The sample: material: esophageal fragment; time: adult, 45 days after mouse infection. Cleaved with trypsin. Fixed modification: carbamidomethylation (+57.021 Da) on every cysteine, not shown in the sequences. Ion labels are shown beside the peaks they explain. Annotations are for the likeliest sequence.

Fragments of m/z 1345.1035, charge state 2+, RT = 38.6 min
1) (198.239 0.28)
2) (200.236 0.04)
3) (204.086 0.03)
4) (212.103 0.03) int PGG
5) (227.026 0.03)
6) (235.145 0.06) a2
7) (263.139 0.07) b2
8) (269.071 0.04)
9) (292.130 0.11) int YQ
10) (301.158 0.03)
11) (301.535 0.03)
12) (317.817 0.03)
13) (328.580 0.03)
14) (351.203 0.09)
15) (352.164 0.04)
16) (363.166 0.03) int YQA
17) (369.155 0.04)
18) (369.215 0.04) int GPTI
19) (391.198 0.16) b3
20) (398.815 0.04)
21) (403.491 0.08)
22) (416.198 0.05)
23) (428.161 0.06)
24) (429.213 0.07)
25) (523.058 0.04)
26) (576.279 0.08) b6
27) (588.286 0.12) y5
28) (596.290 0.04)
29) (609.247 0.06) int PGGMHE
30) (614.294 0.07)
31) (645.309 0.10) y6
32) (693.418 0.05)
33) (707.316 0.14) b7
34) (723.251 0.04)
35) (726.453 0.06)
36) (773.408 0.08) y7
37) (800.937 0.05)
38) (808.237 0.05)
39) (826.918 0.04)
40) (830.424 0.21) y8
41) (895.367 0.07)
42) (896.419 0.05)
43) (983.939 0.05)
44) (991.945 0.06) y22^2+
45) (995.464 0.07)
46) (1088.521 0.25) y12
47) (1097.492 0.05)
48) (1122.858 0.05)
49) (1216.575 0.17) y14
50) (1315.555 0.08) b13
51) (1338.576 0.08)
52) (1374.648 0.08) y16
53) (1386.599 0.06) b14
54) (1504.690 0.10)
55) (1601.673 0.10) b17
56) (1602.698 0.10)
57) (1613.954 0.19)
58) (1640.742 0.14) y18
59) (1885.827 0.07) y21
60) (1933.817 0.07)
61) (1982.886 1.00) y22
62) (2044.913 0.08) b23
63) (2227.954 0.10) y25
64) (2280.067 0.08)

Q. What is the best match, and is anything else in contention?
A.
1. VYQAGGMPGGMHEASGAGGGSGKGPTIEE | 0.99

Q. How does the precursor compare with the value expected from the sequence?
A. theoretical_mz=1345.1027; error=+0.6 ppm.

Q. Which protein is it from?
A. Heat shock 70 kDa protein homolog (P08418), residues 607 to 635; the same sequence is also encoded elsewhere (other genes: 3).

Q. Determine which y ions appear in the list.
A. y5, y6, y7, y8, y12, y14, y16, y18, y21, y22 and y25.

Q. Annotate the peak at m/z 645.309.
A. The ion at m/z 645.309 is y6, corresponding to the last 6 residues (GPTIEE), charge 1+.